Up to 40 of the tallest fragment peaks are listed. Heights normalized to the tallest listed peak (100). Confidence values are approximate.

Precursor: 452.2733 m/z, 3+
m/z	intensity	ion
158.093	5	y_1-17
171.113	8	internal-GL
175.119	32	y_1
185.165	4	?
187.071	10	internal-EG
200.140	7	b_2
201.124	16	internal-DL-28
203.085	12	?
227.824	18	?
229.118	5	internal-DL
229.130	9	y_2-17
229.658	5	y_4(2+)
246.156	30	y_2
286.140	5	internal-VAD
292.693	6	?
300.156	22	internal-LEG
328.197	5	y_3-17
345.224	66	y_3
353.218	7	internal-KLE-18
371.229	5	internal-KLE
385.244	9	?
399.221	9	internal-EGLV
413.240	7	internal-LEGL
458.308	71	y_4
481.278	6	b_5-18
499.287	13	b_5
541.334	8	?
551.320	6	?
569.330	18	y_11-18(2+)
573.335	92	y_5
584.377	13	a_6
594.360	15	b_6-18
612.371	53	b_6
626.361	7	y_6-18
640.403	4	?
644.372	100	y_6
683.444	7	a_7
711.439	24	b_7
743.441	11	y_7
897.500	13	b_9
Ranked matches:
#1 AKLEGLVADLVAR (0.99)
PTMs: none
Chemical formula: C60H107N17O18
Theoretical neutral mass: 1353.7980 Da
Precursor error: +0.1 ppm
Explained intensity: 91%
Bond coverage: 9 of 12
Precursor neutral mass: 1353.798 Da

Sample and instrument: Peptides were produced with trypsin as the protease. Analysis was carried out on Orbitrap Exploris 240.